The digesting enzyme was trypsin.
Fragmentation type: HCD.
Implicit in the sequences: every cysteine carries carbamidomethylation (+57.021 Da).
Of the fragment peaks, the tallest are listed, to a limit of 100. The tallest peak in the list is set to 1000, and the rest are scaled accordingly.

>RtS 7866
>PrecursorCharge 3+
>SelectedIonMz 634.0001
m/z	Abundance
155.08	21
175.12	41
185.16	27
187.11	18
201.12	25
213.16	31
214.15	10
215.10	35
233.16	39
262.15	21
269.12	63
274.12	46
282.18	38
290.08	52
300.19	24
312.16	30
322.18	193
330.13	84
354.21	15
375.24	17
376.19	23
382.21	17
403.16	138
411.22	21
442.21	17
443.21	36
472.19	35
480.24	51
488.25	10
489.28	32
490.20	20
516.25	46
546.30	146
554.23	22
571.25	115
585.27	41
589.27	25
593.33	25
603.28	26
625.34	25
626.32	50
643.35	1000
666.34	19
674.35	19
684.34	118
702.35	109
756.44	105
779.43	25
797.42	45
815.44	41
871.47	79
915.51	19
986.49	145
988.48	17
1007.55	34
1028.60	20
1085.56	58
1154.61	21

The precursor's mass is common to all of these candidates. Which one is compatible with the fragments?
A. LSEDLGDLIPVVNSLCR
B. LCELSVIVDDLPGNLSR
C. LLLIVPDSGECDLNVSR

Best fit: B
A count of matched b and y ions gives 3 for A, 17 for B and 2 for C.

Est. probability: 99%
Matched peaks: 175.12 is y1 +R, 262.15 is y2 +S, 375.24 is y3 +L, 489.28 is y4 +N, 546.30 is y5 +G, 643.35 is y6 +P, 322.18 is y6 2+, 756.44 is y7 +L, 871.47 is y8 +D, 986.49 is y9 +D, 1085.56 is y10 +V, 274.12 is b2 +LC, 403.16 is b3 +E, 516.25 is b4 +L, 603.28 is b5 +S, 702.35 is b6 +V, 815.44 is b7 +I, 625.34 is y6-H2O, 626.32 is y6-NH3, 585.27 is b5-H2O, 684.34 is b6-H2O, 797.42 is b7-H2O, 488.25 is a4, 674.35 is a6, 155.08 is int. PG, 185.16 is int. VI-CO, 187.11 is int. SV, 201.12 is int. LS, 213.16 is int. VI, 215.10 is int. VD, 269.12 is int. PGN, 282.18 is int. LSV-H2O, 290.08 is int. CE, 300.19 is int. LSV, 330.13 is int. VDD, 382.21 is int. LPGN, 443.21 is int. IVDD, 490.20 is int. CELS
Probable second peptide in the scan: IFDIINELYK [z=2] - 376.19 is b3, 666.34 is y5, 779.43 is y6, 1007.55 is y8, 1154.61 is y9